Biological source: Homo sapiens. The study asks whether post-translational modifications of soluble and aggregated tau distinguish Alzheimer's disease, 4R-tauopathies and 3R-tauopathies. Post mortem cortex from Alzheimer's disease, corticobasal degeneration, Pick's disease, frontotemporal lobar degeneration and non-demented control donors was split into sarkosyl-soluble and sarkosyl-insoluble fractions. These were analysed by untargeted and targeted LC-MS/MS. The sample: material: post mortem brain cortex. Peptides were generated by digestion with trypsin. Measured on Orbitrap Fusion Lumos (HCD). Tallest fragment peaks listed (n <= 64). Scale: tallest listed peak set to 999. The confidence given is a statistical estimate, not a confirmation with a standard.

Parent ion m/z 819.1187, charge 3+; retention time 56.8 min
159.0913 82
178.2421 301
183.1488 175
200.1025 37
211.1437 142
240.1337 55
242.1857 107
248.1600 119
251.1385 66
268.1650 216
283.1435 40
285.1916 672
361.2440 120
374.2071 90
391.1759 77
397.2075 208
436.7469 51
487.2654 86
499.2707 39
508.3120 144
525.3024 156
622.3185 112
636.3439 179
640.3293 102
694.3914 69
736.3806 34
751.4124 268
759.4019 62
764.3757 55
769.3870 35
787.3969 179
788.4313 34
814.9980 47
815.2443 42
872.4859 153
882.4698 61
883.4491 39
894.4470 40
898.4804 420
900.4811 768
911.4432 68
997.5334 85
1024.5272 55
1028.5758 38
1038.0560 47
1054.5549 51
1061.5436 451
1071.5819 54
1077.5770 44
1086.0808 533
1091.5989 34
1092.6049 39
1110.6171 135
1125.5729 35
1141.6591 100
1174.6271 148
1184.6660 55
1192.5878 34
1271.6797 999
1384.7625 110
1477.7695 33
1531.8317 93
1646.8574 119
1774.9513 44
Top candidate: LK[Carbamyl]PGLEKDFLPLYFGWFLTK
Estimated probability: 85%
Mods: carbamylation on K2
Molecular formula: C123H179N25O28
Monoisotopic mass: 2454.3351 Da
Backbone bonds with an ion: 14 of 19
Protein: 2',3'-cyclic-nucleotide 3'-phosphodiesterase (CNP, P09543)
Position in protein: 177-196
Taxon: Homo sapiens
Observed mass: 2454.334 Da
Labelled peaks:
imm(W): 159.09
int. LP-CO: 183.15
int. LP: 211.14
y(2): 248.16
b(2)-NH3: 268.17
b(2): 285.19
y(3): 361.24
int. PLY: 374.21
int. FGW: 391.18
int. PGLE: 397.21
y(4): 508.31
int. PGLEK: 525.30
y(10)^2: 636.34
int. PGLEKD: 640.33
y(5): 694.39
y(6): 751.41
int. PLYFGW: 764.38
y(7): 898.48
b(9)-NH3: 1054.55
y(8): 1061.54
b(9): 1071.58
y(18)-NH3^2: 1077.58
y(18)^2: 1086.08
y(9): 1174.63
b(10): 1184.67
y(10): 1271.68
y(11): 1384.76
y(12): 1531.83
y(13): 1646.86
y(14): 1774.95